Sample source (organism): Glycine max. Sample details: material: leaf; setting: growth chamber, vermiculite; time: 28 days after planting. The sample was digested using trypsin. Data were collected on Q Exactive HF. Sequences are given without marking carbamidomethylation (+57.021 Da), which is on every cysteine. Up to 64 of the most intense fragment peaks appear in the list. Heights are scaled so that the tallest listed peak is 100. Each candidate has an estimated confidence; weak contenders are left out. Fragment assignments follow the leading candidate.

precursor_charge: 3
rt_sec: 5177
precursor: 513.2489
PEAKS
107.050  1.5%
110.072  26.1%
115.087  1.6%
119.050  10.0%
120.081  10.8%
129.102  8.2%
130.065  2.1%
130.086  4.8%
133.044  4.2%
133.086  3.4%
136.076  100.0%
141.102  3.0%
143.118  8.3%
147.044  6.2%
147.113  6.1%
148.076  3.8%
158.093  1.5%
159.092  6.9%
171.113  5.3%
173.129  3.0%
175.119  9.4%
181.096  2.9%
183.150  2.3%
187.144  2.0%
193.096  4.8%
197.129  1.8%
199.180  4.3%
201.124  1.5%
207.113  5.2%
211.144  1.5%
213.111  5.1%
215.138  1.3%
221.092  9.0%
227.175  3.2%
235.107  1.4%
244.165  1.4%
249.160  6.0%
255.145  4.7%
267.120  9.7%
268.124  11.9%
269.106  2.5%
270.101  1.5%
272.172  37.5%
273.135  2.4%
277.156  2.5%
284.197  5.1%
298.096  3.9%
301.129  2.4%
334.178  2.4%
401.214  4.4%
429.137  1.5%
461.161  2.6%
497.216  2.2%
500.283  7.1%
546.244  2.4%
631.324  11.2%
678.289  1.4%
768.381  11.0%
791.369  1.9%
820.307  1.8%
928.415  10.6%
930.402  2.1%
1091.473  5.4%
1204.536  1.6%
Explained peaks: 175.119 y1 +R | 272.172 y2 +P | 401.214 y3 +E | 500.283 y4 +V | 631.324 y5 +M | 768.381 y6 +H | 928.415 y7 +C | 1091.473 y8 +Y | 546.244 y8(2+) | 221.092 b2 +YG | 334.178 b3 +I | 158.093 y1-NH3 | 255.145 y2-NH3 | 193.096 a2 | 143.118 int GI-CO | 171.113 int GI | 199.180 int IL-CO | 227.175 int IL | 249.160 int LY-CO | 269.106 int HM | 270.101 int CH-CO | 277.156 int LY | 284.197 int GIL | 298.096 int CH | 429.137 int CHM | 461.161 int YCH | 497.216 int HMVE | 110.072 imm H | 133.044 imm C(cam) | 136.076 imm Y
Putative IDs:
1. YGILYCHMVEPR (high)
Formula: C69H104N18O18S2
Theoretical neutral mass: 1536.7217 Da
Error: +2.0 ppm
Matched intensity: 69%
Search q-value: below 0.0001
Protein match: NADH:flavin oxidoreductase/NADH oxidase N-terminal domain-containing protein (LOC100803381, I1JAQ7)
Species: Glycine max
Measured neutral mass: 1536.725 Da